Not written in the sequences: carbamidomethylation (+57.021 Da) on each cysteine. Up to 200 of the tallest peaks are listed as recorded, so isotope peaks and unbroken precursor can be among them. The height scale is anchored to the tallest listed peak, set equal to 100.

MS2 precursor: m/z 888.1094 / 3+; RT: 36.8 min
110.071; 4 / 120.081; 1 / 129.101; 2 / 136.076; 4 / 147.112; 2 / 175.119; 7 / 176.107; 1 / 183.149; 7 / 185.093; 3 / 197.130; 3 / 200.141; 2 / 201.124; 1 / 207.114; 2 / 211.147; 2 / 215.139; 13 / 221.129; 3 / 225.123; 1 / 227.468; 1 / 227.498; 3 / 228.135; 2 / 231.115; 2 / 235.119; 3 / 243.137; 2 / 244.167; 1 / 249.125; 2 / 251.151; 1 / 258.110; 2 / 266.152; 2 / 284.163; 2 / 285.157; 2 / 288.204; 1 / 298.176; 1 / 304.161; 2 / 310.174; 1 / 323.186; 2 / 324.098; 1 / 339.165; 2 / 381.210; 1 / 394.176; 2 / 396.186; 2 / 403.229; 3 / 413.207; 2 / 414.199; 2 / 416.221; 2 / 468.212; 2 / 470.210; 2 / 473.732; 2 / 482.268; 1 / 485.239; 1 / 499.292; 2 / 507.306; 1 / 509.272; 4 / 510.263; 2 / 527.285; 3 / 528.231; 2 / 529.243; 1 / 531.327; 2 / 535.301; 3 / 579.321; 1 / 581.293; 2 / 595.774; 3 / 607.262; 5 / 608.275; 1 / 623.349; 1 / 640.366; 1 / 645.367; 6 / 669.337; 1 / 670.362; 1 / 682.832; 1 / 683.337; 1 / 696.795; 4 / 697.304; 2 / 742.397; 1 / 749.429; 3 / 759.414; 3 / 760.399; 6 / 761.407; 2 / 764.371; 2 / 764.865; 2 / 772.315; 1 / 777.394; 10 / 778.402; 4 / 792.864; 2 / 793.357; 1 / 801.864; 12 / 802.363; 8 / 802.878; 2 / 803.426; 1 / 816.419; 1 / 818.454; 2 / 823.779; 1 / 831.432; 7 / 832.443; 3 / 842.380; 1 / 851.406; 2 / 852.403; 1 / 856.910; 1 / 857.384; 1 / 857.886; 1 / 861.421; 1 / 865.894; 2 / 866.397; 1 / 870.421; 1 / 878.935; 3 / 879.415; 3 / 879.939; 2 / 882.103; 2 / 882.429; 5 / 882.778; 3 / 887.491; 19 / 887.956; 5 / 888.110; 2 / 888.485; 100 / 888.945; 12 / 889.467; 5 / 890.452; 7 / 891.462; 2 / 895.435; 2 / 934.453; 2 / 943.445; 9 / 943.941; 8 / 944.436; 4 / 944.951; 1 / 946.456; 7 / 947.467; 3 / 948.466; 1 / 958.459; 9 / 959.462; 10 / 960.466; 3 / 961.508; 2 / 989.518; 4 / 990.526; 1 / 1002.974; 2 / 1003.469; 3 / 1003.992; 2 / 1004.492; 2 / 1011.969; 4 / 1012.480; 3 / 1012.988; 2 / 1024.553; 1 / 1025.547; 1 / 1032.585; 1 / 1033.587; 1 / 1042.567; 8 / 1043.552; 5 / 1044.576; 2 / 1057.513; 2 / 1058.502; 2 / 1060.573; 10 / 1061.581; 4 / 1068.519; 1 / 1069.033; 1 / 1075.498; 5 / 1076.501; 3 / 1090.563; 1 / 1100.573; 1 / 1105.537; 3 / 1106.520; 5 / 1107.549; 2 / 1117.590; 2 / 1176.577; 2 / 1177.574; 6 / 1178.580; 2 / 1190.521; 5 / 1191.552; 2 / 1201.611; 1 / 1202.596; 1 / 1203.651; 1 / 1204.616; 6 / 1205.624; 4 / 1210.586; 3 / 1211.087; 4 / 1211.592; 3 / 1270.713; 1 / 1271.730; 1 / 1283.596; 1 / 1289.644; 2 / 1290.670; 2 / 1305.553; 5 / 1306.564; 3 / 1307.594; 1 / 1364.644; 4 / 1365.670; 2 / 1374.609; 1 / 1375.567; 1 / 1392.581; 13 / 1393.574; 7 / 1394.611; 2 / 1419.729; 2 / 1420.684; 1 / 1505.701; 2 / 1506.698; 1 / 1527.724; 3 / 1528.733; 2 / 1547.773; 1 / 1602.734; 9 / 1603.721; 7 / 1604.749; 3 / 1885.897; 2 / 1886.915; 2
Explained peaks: 1392.58 -> y_12 | 215.14 -> a_2 | 801.86 -> y_14++ | 1060.57 -> b_10 | 1602.73 -> y_14 | 943.45 -> y_17++ | 802.36 -> y_14++ M+1 | 1042.57 -> b_10-H2O | 943.94 -> y_17++ M+1 | 1393.57 -> y_12 M+1 | 946.46 -> y_8 | 175.12 -> y_1 | 831.43 -> y_7 | 645.37 -> y_5 | 760.40 -> y_6 | 1075.50 -> y_9 | 1190.52 -> y_10 | 1043.55 -> b_10-NH3 | 882.43 -> parent-NH3+++ | 1305.55 -> y_11 | 1061.58 -> b_10 M+1 | 509.27 -> b_5-H2O | 696.80 -> y_12++ | 1011.97 -> y_18++ | 1211.09 -> y_22++ M+1 | 110.07 -> imm H | 944.44 -> y_17++ M+2 | 1306.56 -> y_11 M+1 | 759.41 -> b_7-H2O | 403.23 -> y_3 | 1003.47 -> y_18-H2O++ M+1 | 947.47 -> y_8 M+1 | 1210.59 -> y_22++ | 235.12 -> int(HP) | 1076.50 -> y_9 M+1 | 185.09 -> int(PS) | 527.29 -> b_5 | 197.13 -> int(VP) | 1211.59 -> y_22++ M+2 | 595.77 -> y_10++ | 304.16 -> y_2 | 243.14 -> b_2 | 1002.97 -> y_18-H2O++ | 761.41 -> y_6 M+1 | 1885.90 -> y_17 | 200.14 -> int(NL-CO) | 1886.92 -> y_17 M+1 | 416.22 -> y_7++ | 510.26 -> b_5-NH3 | 284.16 -> int(PSV) | 961.51 -> b_9 | 882.10 -> parent-H2O+++ | 851.41 -> y_15++ | 228.14 -> int(NL) | 473.73 -> y_8++ | 528.23 -> int(PISDD) | 531.33 -> y_4 | 323.19 -> y_5++ | 792.86 -> y_14-H2O++ | 414.20 -> b_4 | 266.15 -> int(PSV-H2O) | 396.19 -> b_4-H2O | 285.16 -> int(IGN) | 1032.59 -> a_10 | 298.18 -> int(PIS) | 1068.52 -> y_19++ | 381.21 -> int(PSVP) | 529.24 -> y_9-H2O++ | 623.35 -> b_6-NH3 | 225.12 -> b_2-H2O | 251.15 -> int(LH) | 948.47 -> y_8 M+2 | 579.32 -> b_11++ | 1270.71 -> b_12 | 670.36 -> b_13-H2O++ | 640.37 -> b_6 | 1375.57 -> y_12-NH3 | 1033.59 -> a_10 M+1 | 842.38 -> y_15-H2O++ | 201.12 -> int(IS)
Assignment: EIGNLLHPSVPISDDEDADNKVER, 99%
Precursor error: +6.8 ppm
Matched intensity: 41%
Backbone bonds with an ion: 20 of 23
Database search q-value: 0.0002
Source protein: Serine--tRNA ligase, cytoplasmic (SARS1, Q9GMB8)
Location: 134-157

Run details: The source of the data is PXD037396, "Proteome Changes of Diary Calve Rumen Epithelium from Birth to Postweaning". The analysed material came from Bos taurus. Conditions of this sample: strain: Holstein; material: rumen epithelium. The proteins were cleaved with trypsin. The instrument in this experiment was Q Exactive HF; ions were fragmented by HCD.